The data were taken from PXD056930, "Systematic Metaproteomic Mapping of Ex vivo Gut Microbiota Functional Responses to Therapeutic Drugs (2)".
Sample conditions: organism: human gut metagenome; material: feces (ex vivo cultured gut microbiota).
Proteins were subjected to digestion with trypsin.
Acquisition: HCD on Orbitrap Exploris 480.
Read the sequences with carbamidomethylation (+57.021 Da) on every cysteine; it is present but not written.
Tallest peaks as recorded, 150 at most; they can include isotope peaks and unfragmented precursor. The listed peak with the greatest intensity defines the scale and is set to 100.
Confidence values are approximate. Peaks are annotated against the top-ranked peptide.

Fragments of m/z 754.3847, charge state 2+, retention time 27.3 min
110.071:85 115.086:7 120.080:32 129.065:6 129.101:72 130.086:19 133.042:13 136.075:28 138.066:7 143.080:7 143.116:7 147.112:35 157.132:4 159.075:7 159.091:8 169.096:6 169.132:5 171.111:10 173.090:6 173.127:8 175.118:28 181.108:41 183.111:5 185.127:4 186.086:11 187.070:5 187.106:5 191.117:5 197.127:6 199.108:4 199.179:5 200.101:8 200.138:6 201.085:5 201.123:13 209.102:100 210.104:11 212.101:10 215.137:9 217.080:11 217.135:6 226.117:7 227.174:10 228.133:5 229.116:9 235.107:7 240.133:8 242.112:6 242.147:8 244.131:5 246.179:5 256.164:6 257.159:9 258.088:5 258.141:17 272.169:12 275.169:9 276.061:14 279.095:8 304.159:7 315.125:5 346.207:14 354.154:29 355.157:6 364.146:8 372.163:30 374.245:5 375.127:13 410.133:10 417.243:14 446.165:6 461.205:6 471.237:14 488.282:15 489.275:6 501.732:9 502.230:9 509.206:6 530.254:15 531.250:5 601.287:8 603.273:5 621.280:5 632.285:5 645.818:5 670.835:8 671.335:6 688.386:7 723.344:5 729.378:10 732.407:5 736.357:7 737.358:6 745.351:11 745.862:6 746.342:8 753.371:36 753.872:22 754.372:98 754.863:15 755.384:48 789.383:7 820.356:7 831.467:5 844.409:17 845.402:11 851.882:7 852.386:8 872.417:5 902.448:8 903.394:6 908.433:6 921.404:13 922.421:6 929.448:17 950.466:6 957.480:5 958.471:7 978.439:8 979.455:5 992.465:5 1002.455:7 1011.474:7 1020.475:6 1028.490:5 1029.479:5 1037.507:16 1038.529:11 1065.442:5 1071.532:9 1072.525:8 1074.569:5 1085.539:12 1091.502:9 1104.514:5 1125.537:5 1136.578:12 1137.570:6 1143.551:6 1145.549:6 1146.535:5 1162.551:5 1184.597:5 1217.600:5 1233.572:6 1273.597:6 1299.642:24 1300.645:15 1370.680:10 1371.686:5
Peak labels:
y1 +K 147.112
y2 +Q 275.169
y3 +A 346.207
y4 +A 417.243
y5 +A 488.282
y7 +TV 688.386
y10 +SFD 1037.507
y11 +V 1136.578
y12 +Y 1299.642
y13 +A 1370.680
b2 +HA 209.102
b3 +Y 372.163
b4 +V 471.237
b7 +SFD 820.356
b8 +T 921.404
b8^2 461.205
b9 +V 1020.475
b10 +A 1091.502
b11 +A 1162.551
b12 +A 1233.572
y1-18 129.101
y1-17 130.086
y2-18 257.159
y2-17 258.141
b3-18 354.154
b8-18 903.394
b9-18 1002.455
b9-18^2 501.732
a2 181.108
precursor^2 754.372
AA-28 internal 115.086
AA internal 143.080
VA-28 internal 143.116
VS-18 internal 169.096
VA internal 171.111
TV-28 internal 173.127
TV-18 internal 183.111
VS internal 187.106
AQ internal 200.101
TV internal 201.123
DT internal 217.080
AY internal 235.107
VAA internal 242.147
FDT internal 364.146
imm(H) 110.071
imm(F) 120.080
imm(Y) 136.075
b2 13C 210.104
b3-18 13C 355.157
b9-18^2 13C 502.230
y12 13C 1300.645
y13 13C 1371.686
Peptide: HAYVSFDTVAAAQK (99%)
Mods: none | Mass error: +5.4 ppm | Intensity explained: 54% | Precursor neutral mass: 1506.755 Da | Order not shown by the fragments: S5-D7